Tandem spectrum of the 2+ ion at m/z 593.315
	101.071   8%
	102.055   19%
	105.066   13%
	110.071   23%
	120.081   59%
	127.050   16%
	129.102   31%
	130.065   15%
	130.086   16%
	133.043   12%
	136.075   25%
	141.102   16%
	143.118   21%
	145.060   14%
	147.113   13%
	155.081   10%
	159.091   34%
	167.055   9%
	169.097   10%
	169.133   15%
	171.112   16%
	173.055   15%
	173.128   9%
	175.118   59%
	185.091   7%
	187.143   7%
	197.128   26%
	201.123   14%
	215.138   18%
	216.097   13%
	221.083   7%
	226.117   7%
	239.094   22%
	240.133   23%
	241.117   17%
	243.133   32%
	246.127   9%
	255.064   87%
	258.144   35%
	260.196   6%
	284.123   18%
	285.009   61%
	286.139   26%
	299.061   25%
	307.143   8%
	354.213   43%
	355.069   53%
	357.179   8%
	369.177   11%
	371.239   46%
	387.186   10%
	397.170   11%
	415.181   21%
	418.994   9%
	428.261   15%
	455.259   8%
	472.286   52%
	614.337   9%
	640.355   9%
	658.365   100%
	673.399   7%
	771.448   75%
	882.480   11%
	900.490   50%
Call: N(deam)GLELWTPVR 0.98
Modifications: deamidation on N1
Elemental formula: C54H84N14O16
Calculated mass: 1184.6190 Da
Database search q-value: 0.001
Precursor neutral mass: 1184.615 Da
Residues whose order the peaks leave open: N1-G2, P8-V9
Fragment assignments:
E immonium: 102.06
int(GL-28): 143.12
a2: 145.06
W immonium: 159.09
int(PV-28): 169.13
int(GL): 171.11
b2: 173.06
y1: 175.12
int(PV): 197.13
int(LE-28): 215.14
int(LE): 243.13
a3: 258.14
b3: 286.14
y3-17: 354.21
y3: 371.24
a4: 387.19
b4-18: 397.17
b4: 415.18
y4-17: 455.26
y4: 472.29
y5-18: 640.36
y5: 658.37
y6: 771.45
y7-18: 882.48
y7: 900.49

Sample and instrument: Sample origin: Rattus norvegicus. Sample details: method: nanoLC-MS/MS, data-dependent acquisition, label-free. The peptides come from proteins digested with trypsin.